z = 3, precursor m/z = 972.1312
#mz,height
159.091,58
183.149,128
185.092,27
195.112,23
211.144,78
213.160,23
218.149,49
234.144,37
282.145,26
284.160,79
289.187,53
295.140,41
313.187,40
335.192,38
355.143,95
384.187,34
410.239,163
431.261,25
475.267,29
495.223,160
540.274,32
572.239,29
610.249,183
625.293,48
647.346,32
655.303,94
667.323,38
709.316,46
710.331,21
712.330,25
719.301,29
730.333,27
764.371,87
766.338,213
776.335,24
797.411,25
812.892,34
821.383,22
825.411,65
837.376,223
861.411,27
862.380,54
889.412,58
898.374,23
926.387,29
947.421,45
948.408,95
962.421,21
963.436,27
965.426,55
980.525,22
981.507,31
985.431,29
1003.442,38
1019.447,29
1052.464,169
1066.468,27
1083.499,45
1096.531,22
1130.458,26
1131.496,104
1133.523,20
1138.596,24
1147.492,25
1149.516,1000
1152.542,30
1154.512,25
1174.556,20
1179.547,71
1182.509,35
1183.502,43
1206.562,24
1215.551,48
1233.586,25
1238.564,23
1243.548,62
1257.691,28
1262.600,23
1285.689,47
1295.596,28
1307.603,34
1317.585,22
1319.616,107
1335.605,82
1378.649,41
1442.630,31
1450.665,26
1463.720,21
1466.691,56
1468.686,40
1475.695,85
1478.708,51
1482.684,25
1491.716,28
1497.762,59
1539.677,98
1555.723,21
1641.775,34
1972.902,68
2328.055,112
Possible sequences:
* LPPSKPPC(cam)PPM(ox)TEFGIPSQAGVDC(cam)TSK	firm
Modifications: carbamidomethylation on C8, oxidation on M11 and carbamidomethylation on C24
Calculated monoisotopic mass: 2913.3711 Da
Precursor mass error: +0.2 ppm
Share of listed intensity explained: 56%
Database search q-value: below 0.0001
Protein: Uncharacterized protein (g.13461, A0A1B6FSX0)
Order taken from the database: L1-P2, P3-E13, S26-K27
Peaks accounted for: a2 183.149, internal PS 185.092, internal PP 195.112, b2 211.144, y2 234.144, internal PPS 282.145, internal PSK 313.187, y3 335.192, internal PPC(cam) 355.143, internal PSQA 384.187, internal PPSK 410.239, y4 495.223, internal PSQAGV 540.274, internal PPM(ox)TE 572.239, y5 610.249, internal PSKPPC(cam) 667.323, y6 709.316, internal PPM(ox)TEF 719.301, y7 766.338, y8 837.376, y9-18 947.421, y9-17 948.408, y18-17^2 962.421, y9 965.426, y10 1052.464, y11-18 1131.496, y11 1149.516, y12 1262.600, y13 1319.616, y14 1466.691, y22-64 2328.055

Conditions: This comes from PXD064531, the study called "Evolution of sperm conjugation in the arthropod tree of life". Sample details: organism: Cuerna striata; material: spermatostyles (pooled from several males); extract: SDS-PAGE gel slice, in-gel tryptic digest; fraction: gel slice 2. Proteolytic enzyme: trypsin. Analysis was carried out on Orbitrap Fusion Lumos.